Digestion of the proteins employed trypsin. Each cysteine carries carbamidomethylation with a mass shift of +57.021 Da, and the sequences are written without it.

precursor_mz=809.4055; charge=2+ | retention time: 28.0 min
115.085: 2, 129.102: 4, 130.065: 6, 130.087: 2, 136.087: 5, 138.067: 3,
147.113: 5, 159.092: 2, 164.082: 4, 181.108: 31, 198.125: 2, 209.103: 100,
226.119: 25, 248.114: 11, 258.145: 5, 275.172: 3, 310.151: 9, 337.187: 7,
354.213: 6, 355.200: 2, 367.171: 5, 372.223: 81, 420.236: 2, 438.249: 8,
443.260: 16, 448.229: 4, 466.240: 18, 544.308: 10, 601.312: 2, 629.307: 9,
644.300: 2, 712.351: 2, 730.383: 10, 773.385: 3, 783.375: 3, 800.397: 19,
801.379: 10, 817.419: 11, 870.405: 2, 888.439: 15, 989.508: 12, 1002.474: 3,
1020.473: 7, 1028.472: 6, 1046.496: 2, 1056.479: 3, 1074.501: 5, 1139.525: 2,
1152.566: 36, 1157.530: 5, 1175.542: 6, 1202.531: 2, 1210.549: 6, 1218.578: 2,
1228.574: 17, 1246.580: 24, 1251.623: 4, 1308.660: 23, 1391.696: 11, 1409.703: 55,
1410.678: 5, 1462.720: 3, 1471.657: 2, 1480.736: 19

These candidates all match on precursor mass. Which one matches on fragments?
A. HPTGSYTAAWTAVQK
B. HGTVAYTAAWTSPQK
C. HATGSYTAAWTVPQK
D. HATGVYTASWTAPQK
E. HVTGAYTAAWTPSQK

HATGVYTASWTAPQK, candidate D.

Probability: 99%
Ions assigned: {"129.10": "y1-H2O", "130.09": "y1-NH3", "147.11": "y1", "159.09": "imm. W", "181.11": "a2", "198.13": "int. PQ-CO", "209.10": "b2", "226.12": "int. PQ", "258.15": "y2-NH3", "275.17": "y2", "310.15": "b3", "354.21": "y3-H2O", "355.20": "y3-NH3", "367.17": "b4", "372.22": "y3", "443.26": "y4", "448.23": "b5-H2O", "466.24": "b5", "544.31": "y5", "601.31": "a6", "629.31": "b6", "712.35": "b7-H2O", "730.38": "y6", "783.38": "b8-H2O", "800.40": "precursor-H2O++", "801.38": "b8", "817.42": "y7", "870.41": "b9-H2O", "989.51": "y9", "1056.48": "b10-H2O", "1074.50": "b10", "1152.57": "y10", "1157.53": "b11-H2O", "1175.54": "b11", "1228.57": "b12-H2O", "1246.58": "b12", "1251.62": "y11", "1308.66": "y12", "1391.70": "y13-H2O", "1409.70": "y13", "1462.72": "y14-H2O", "1480.74": "y14"}